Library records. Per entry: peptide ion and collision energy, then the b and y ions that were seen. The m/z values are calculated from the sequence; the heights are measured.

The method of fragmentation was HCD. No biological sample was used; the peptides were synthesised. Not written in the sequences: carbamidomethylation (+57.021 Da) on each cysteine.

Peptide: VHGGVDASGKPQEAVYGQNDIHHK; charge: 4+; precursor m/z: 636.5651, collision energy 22
1111.528 <1> y9
1005.469 <1> b20²⁺
948.465 <1> y8
908.458 <1> b10
891.443 <1> y7
818.397 <3> y14²⁺
799.716 <1> b23³⁺
798.394 <1> b16²⁺
780.363 <1> b9
769.709 <13> y22³⁺
763.385 <1> y6
754.030 <1> b22³⁺
750.701 <1> y21³⁺
731.694 <1> y20³⁺
723.342 <1> b8
716.863 <2> b15²⁺
698.672 <1> y19³⁺
667.328 <1> b14²⁺
660.329 <4> y18³⁺
649.342 <1> y5
641.320 <1> y11²⁺
636.310 <100> b7
632.306 <19> b19³⁺
631.810 <1> b13²⁺
594.292 <1> b18³⁺
565.273 <2> b6
556.268 <2> y9²⁺
545.934 <2> y14³⁺
534.315 <1> y4
474.736 <1> y8²⁺
454.733 <1> b10²⁺
450.246 <1> b5
446.225 <1> y7²⁺
445.221 <1> b14³⁺
421.231 <1> y3
382.196 <1> y6²⁺
294.156 <1> b3
284.172 <1> y2
267.661 <1> y4²⁺
237.135 <8> b2
147.113 <1> y1

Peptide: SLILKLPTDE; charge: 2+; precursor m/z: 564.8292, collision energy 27
981.598 <4> b9
928.535 <76> y8
866.571 <5> b8
815.451 <100> y7
765.523 <1> b7
702.367 <55> y6
574.272 <26> y5
521.313 <1> y9²⁺
491.303 <1> b9²⁺
464.771 <27> y8²⁺
461.188 <58> y4
427.292 <8> b4
408.229 <1> y7²⁺
383.265 <2> b7²⁺
364.135 <2> y3
314.207 <41> b3
263.087 <17> y2
201.123 <98> b2
148.060 <13> y1

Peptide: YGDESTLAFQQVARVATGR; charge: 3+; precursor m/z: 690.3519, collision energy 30
953.492 <68> y18²⁺
924.982 <40> y17²⁺
867.468 <36> y16²⁺
802.947 <94> y15²⁺
759.431 <80> y14²⁺
708.907 <66> y13²⁺
652.365 <100> y12²⁺
616.847 <45> y11²⁺
552.194 <4> b5
543.312 <13> y10²⁺
479.283 <3> y9²⁺
465.162 <12> b4
365.720 <5> y7²⁺
336.119 <32> b3
221.092 <16> b2
175.119 <5> y1

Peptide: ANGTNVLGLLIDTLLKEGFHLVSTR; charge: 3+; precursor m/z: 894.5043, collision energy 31
1615.880 <4> y14
1500.853 <3> y13
1399.806 <3> y12
1286.722 <8> y11
1248.713 <8> y23²⁺
1220.202 <2> y22²⁺
1173.637 <12> y10
1169.678 <7> y21²⁺
1112.657 <12> y20²⁺
1063.123 <38> y19²⁺
1045.542 <17> y9
1006.581 <100> y18²⁺
978.070 <9> y17²⁺
921.528 <21> y16²⁺
916.500 <14> y8
883.507 <2> b17²⁺
864.986 <18> y15²⁺
859.478 <4> y7
808.444 <13> y14²⁺
750.930 <11> y13²⁺
712.410 <7> y6
700.406 <3> y12²⁺
643.864 <4> y11²⁺
587.322 <4> y10²⁺
575.351 <6> y5
462.267 <5> y4
458.754 <1> y8²⁺
363.199 <8> y3
356.709 <1> y6²⁺
276.167 <2> y2
175.119 <5> y1

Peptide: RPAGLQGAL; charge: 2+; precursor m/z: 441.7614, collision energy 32
751.421 <41> b8
726.414 <1> y8
680.384 <100> b7
623.362 <29> b6
495.304 <35> b5
388.219 <1> y4
382.220 <15> b4
376.214 <4> b8²⁺
340.696 <33> b7²⁺
325.198 <3> b3
312.185 <13> b6²⁺
260.160 <3> y3
254.161 <4> b2
248.156 <4> b5²⁺
203.139 <13> y2
132.102 <56> y1

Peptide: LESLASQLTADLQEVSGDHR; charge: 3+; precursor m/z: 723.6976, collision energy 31
1327.624 <38> y12
1226.576 <22> y11
1155.539 <25> y10
1040.512 <24> y9
1028.501 <21> y19²⁺
963.979 <86> y18²⁺
927.428 <39> y8
920.463 <18> y17²⁺
863.921 <81> y16²⁺
828.403 <61> y15²⁺
799.369 <35> y7
784.887 <13> y14²⁺
729.378 <10> b7
720.857 <28> y13²⁺
670.327 <38> y6
664.315 <19> y12²⁺
613.792 <9> y11²⁺
571.258 <61> y5
514.287 <6> b5
484.226 <16> y4
330.166 <57> b3
312.178 <37> y2
286.133 <9> y5²⁺
243.134 <100> b2
175.119 <20> y1

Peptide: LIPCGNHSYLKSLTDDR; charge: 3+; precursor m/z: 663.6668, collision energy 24
1197.611 <2> y10
938.455 <3> y16²⁺
881.912 <100> y15²⁺
850.427 <2> b15²⁺
833.386 <4> y14²⁺
792.382 <2> b7
753.371 <4> y13²⁺
706.337 <5> y6
642.332 <11> b11²⁺
619.305 <3> y5
599.309 <1> y10²⁺
578.284 <2> b10²⁺
290.146 <7> y2
227.175 <14> b2
175.119 <4> y1

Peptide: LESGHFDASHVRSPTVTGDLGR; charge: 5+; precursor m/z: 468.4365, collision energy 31
811.390 <20> b15²⁺
786.342 <4> b7
717.389 <4> y7
712.339 <3> b13²⁺
671.315 <2> b6
668.823 <7> b12²⁺
665.317 <2> b19³⁺
629.349 <5> y12²⁺
618.321 <70> y6
579.815 <3> y11²⁺
574.285 <6> b16³⁺
541.262 <36> b15³⁺
524.246 <4> b5
518.278 <26> y15³⁺
517.273 <100> y5
507.580 <2> b14³⁺
475.229 <5> b13³⁺
460.251 <41> y4
446.218 <2> b12³⁺
409.722 <2> y8²⁺
359.198 <3> y7²⁺
345.224 <84> y3
330.166 <1> b3
309.664 <15> y6²⁺
243.134 <24> b2
232.140 <36> y2
230.629 <2> y4²⁺
175.119 <13> y1
173.116 <1> y3²⁺

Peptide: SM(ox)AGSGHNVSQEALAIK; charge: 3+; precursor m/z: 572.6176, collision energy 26
1072.600 <4> y10
1072.448 <1> b11
958.557 <4> y9
944.389 <1> b10
859.488 <17> y8
857.357 <1> b9
814.907 <2> y16²⁺
772.456 <5> y7
758.289 <1> b8
741.389 <100> y15²⁺
728.828 <1> b15²⁺
705.870 <30> y14²⁺
693.309 <1> b14²⁺
677.360 <4> y13²⁺
644.398 <5> y6
644.246 <1> b7
636.767 <2> b13²⁺
633.844 <3> y12²⁺
605.333 <2> y11²⁺
601.249 <2> b12²⁺
536.803 <1> y10²⁺
536.727 <1> b11²⁺
515.355 <4> y5
472.698 <1> b10²⁺
450.165 <1> b5
444.318 <2> y4
430.248 <1> y8²⁺
429.182 <4> b9²⁺
386.732 <1> y7²⁺
379.648 <5> b8²⁺
363.133 <1> b4
331.234 <3> y3
322.626 <2> b7²⁺
306.112 <7> b3
260.197 <3> y2
235.075 <25> b2
147.113 <4> y1

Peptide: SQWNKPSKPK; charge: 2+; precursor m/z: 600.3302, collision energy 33
984.562 <79> y8
956.495 <19> b8
798.483 <45> y7
684.440 <29> y6
556.814 <12> y9²⁺
556.345 <89> y5
516.220 <13> b4
492.785 <34> y8²⁺
402.177 <16> b3
244.166 <100> y2
216.098 <82> b2
147.113 <16> y1

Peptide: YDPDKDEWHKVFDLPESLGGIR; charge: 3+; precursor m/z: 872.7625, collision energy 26
1302.705 <29> y12
1203.637 <42> y11
1136.531 <11> b19²⁺
1063.555 <10> y18²⁺
1056.568 <16> y10
999.508 <15> y17²⁺
941.541 <19> y9
894.915 <47> b14²⁺
838.373 <30> b13²⁺
828.457 <100> y8
715.904 <18> y13²⁺
707.325 <36> b11²⁺
657.791 <34> b10²⁺
414.732 <18> y8²⁺
279.098 <12> b2
175.119 <8> y1

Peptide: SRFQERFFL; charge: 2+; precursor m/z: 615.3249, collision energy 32
986.509 <100> y7
951.480 <4> b7
839.441 <36> y6
711.382 <27> y5
648.310 <35> b5
582.340 <39> y4
571.809 <11> y8²⁺
549.778 <38> b8²⁺
519.267 <23> b4
476.243 <26> b7²⁺
402.709 <88> b6²⁺
391.209 <10> b3
279.170 <37> y2
244.140 <27> b2
132.102 <20> y1